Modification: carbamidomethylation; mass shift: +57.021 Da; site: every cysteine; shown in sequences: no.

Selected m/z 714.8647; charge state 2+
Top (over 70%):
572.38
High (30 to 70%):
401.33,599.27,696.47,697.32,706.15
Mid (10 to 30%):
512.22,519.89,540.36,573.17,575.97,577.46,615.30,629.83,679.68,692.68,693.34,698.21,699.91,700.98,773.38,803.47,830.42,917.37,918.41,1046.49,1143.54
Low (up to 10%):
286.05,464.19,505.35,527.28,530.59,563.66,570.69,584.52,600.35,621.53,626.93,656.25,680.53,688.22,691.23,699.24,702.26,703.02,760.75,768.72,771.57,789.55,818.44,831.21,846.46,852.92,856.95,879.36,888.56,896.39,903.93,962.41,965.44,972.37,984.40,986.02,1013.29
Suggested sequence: LGDPESGPVLTESK
Confidence: secure
Could also be: n/a
Mass error: +0.3 ppm
Share of listed intensity explained: 40%
Bonds covered: 7 of 13
Stretches of unproven order: L1-G2, P8-L10, T11-K14
Ion assignments: b3 (286.05), y4 (464.19), b5 (512.22), y11^2 (572.38), b6 (599.27), b6 M+1 (600.35), y12^2 (629.83), b7 (656.25), prec-H2O^2 (706.15), y7 (773.38), y8 (830.42), y9 (917.37), y9 M+1 (918.41), b10 (965.44), y10 (1046.49), y11 (1143.54)

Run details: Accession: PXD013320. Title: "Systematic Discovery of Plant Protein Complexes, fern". Species sampled: Ceratopteris richardii. Recorded for this sample: run type: fraction series; material: frond extract; extract: native extract, size exclusion chromatography. For digestion, trypsin was used. Instrument: Orbitrap Fusion. Fragment masses are of low resolution, good to about 0.5 m/z.